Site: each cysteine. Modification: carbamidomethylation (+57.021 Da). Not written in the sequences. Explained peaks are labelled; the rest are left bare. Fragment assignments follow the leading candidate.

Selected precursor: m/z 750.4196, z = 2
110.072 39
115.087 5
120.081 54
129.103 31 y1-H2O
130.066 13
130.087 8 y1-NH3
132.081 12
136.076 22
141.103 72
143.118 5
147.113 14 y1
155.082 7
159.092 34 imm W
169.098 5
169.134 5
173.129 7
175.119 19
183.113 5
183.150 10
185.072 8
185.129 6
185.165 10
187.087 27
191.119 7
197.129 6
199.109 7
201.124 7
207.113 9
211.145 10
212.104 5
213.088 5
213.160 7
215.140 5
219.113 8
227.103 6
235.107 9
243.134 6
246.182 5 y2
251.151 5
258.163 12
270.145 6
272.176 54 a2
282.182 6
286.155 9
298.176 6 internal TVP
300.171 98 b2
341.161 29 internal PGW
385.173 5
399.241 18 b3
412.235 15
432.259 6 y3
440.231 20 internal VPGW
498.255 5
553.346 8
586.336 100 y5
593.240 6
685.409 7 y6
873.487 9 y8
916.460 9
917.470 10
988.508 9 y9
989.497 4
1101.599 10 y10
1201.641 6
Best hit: LWVLDSTVPGWVK
Probability correct: 99%
Monoisotopic mass: 1498.8184 Da | Cleavages seen: 9 of 12 | Protein match: Glucose-6-phosphate isomerase (NITMOv2_0275, A0A0K2G769) | Taxon: Nitrospira moscoviensis | Neutral mass: 1498.825 Da | Residues whose order the peaks leave open: L1-W2, S6-T7, P9-G10

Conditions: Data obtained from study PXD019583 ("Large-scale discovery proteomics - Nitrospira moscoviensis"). Species sampled: Nitrospira moscoviensis. Protease used: trypsin. Acquisition was done on Q Exactive.